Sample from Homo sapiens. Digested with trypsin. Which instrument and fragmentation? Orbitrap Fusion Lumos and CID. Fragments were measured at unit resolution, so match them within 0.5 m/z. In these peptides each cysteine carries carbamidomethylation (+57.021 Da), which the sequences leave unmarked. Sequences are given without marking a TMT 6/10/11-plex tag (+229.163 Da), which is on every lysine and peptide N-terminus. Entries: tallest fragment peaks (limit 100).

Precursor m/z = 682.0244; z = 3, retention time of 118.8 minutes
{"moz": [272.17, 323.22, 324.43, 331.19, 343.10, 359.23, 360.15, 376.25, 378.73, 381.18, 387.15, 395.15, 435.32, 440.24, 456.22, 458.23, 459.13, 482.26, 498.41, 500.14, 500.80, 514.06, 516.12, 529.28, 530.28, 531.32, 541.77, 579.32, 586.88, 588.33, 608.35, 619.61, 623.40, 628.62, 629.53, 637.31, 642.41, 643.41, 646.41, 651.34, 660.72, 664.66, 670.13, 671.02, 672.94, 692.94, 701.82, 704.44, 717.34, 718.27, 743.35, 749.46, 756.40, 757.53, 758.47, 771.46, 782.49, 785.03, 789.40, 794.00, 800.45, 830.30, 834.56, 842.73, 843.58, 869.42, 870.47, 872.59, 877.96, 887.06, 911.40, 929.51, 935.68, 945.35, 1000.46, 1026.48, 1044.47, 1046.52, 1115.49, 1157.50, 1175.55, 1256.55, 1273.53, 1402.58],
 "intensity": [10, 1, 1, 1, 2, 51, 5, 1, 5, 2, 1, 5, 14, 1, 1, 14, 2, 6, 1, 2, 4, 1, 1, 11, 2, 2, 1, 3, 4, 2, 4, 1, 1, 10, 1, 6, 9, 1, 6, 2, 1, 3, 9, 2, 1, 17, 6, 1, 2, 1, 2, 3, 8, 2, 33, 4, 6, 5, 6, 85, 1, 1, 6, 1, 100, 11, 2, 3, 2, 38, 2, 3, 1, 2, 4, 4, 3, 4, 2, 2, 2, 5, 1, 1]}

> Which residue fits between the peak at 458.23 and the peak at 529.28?
Measured gap 71.05 versus residue mass 71.04: a match to alanine (A).

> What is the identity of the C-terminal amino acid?
Residue: arginine (R).

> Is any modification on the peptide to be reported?
None to report.

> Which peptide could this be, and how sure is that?
#1 TPQEAIMDGTEIAVSPR, 99%

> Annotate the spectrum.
{"y2": 272.17, "y3": 359.23, "y3 isotope": 360.15, "b6 2+": 435.32, "y4": 458.23, "y4 isotope": 459.13, "y5": 529.28, "y5 isotope": 530.28, "y11-H2O 2+": 579.32, "b9 2+": 586.88, "y11 2+": 588.33, "b10-H2O 2+": 628.62, "b10 2+": 637.31, "y6": 642.41, "y6 isotope": 643.41, "b11-H2O 2+": 692.94, "b11 2+": 701.82, "b12-H2O 2+": 749.46, "b5": 756.40, "b5 isotope": 757.53, "b12 2+": 758.47, "y7": 771.46, "b13-H2O 2+": 785.03, "b13 2+": 794.00, "b14-H2O 2+": 834.56, "b14 2+": 843.58, "b6": 869.42, "b6 isotope": 870.47, "y8": 872.59, "b15 2+": 887.06, "y9": 929.51, "b7": 1000.46, "y10-H2O": 1026.48, "y10": 1044.47, "b8": 1115.49, "y11": 1175.55, "b10-NH3": 1256.55}

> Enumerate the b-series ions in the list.
b5, b6, b7, b8, b9, b10, b11, b12, b13, b14 and b15.

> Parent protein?
E3 ubiquitin-protein ligase RING1 (RING1, Q06587), residues 24 to 40.

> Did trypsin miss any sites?
No, none.